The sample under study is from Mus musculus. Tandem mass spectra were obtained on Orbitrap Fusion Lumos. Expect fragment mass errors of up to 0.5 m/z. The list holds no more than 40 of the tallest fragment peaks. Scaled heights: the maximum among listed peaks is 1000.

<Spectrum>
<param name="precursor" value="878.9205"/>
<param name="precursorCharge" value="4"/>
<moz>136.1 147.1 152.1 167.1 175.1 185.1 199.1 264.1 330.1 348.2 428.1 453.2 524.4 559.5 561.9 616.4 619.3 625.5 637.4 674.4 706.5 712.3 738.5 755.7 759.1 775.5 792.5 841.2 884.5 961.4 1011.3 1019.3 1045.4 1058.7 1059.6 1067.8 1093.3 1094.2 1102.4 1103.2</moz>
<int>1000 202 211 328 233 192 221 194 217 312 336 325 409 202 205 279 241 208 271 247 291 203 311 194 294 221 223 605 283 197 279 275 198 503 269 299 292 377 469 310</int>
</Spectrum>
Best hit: no peptide assigned
Neutral mass: 3511.653 Da